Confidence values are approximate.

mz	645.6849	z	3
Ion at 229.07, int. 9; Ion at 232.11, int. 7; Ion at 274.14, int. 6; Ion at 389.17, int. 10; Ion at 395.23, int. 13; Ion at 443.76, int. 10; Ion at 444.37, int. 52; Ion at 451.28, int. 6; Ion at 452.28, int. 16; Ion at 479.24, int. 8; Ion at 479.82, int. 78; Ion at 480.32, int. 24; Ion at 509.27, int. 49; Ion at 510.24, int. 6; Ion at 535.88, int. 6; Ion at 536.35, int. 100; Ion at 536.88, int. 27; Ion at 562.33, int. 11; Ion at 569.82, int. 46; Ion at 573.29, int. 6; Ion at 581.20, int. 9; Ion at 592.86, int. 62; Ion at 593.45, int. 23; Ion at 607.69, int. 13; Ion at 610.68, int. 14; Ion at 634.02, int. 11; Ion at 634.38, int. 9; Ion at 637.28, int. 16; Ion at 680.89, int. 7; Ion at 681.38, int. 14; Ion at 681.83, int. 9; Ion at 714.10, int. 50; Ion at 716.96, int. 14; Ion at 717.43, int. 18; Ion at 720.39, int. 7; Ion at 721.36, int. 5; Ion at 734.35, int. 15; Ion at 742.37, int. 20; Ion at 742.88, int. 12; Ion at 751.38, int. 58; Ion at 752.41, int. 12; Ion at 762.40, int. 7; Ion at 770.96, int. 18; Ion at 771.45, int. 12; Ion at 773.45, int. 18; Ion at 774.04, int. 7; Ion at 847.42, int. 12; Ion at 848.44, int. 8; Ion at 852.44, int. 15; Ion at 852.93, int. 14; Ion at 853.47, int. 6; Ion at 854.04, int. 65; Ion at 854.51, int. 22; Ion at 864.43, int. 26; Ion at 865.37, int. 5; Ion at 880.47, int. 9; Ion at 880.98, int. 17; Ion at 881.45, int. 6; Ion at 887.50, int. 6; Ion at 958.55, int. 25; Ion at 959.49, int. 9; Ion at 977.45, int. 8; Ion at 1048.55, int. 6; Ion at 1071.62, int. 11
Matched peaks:
y2: 232.11
y3: 395.23
y4: 452.28
y5: 509.27
y6: 637.28
y7: 751.38
y8: 864.43
y9: 977.45
y10: 1048.55
b2: 562.33
b5: 887.50
b5^2: 444.37
b6: 958.55
b6^2: 479.82
b7: 1071.62
b7^2: 536.35
b8^2: 592.86
b10^2: 714.10
b11^2: 742.37
b12^2: 770.96
b13^2: 852.44
b14^2: 880.98
y7-NH3: 734.35
y8-NH3: 847.42
y5 iso1: 510.24
y7 iso1: 752.41
y8-NH3 iso1: 848.44
y8 iso1: 865.37
b6 iso1: 959.49
Proposed peptide: [TMTpro]-WAPVEALLNQGGYGR
Confidence in the match: firm
Modified residues: a TMTpro tag on the N-terminus | Theoretical neutral mass: 1934.0335 Da | Backbone bonds with an ion: 11 of 14 | From protein: Putative Nudix-like regulator (KY5_5950, A0A291QHD8) | Residues: 130-144 | Order not shown by the fragments: W1-A2, P3-E5

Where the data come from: The sample material stems from Streptomyces formicae. Sample details: material: whole-cell biomass; medium: SFM agar; time: 5 days growth. The proteins had been digested by trypsin. The mass spectrometer used was Orbitrap Eclipse, with CID as the fragmentation method. Fragment m/z values are accurate only to about 0.5.